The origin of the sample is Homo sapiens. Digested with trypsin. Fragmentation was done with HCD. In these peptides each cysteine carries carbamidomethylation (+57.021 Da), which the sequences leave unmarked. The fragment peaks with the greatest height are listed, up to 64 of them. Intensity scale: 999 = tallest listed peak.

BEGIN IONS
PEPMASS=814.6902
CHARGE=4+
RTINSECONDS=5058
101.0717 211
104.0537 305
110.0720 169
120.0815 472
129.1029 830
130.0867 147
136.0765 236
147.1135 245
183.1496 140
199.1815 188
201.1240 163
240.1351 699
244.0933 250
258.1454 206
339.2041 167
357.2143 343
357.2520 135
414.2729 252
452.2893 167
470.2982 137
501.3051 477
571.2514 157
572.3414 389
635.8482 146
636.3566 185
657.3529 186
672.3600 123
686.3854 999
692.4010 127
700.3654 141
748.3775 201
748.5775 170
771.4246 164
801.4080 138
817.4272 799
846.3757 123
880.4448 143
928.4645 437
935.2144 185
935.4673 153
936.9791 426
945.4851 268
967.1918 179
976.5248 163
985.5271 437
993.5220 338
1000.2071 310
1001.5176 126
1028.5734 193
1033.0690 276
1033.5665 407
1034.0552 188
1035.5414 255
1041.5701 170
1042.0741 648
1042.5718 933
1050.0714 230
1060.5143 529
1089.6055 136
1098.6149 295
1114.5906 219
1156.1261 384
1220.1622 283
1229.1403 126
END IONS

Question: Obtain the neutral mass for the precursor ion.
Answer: First m/z − 1.00728, then × 4: 3254.732 Da.

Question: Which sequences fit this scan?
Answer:
1. EKVISDKDLELLLDRSDLIDQMNASGPIK - almost certain, 99%

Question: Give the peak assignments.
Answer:
  686.39 y7
  1042.57 b18(2+) 13C
  129.10 y1-H2O
  817.43 y8
  240.14 b2-H2O
  1042.07 b18(2+)
  1060.51 y10
  501.31 y5
  985.53 b17(2+)
  928.46 y9-NH3
  936.98 y17(2+)
  1033.57 b18-NH3(2+)
  572.34 y6
  1156.13 b20(2+)
  357.21 b3
  993.52 y18(2+)
  1000.21 y27(3+)
  104.05 Imm-M
  1098.61 b19(2+)
  1220.16 b21(2+)
  1033.07 b18-H2O(2+)
  945.49 y9
  414.27 y4
  244.09 int DQ
  147.11 y1
  1050.07 y19(2+)
  1114.59 y20(2+)
  101.07 Imm-Q
  258.15 b2
  1028.57 b9
  657.35 b17(3+)
  967.19 y26(3+)
  339.20 b3-H2O
  452.29 b4-H2O
  201.12 int IS
  976.52 b17-H2O(2+)
  130.09 y1-NH3
  635.85 b11(2+)
  880.44 y16(2+)
  470.30 b4
  1089.61 b19-H2O(2+)
  357.25 y3
  692.40 b12(2+)
  672.36 b6

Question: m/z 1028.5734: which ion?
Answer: At m/z 1028.5734 the ion is b9, which denotes the first 9 residues (EKVISDKDL), charge 1+.